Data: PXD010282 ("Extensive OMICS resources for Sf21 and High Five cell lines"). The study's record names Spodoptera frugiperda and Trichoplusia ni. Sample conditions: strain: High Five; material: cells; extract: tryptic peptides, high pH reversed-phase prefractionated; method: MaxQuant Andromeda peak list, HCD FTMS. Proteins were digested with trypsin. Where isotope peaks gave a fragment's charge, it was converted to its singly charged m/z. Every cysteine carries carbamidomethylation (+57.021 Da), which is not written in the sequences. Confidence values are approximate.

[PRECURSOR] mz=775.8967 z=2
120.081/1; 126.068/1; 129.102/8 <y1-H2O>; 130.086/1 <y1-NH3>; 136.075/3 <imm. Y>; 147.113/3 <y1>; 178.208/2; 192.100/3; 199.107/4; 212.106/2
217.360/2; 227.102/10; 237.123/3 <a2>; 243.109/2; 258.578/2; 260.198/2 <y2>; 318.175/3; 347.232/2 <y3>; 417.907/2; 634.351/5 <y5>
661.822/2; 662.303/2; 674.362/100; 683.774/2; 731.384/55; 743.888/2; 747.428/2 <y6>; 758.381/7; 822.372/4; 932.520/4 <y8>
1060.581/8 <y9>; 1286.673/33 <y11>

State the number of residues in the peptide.
It has 13 residues.

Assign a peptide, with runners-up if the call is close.
- YTPEQNAITWSIK [0.99]

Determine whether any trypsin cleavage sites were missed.
None.

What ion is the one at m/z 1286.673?
m/z 1286.673 is due to y11, that is, the last 11 residues (PEQNAITWSIK), charge 1+.

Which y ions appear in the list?
y1, y2, y3, y5, y6, y8, y9 and y11.

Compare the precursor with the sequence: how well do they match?
Error in ppm: +0.8 (calculated m/z 775.8961).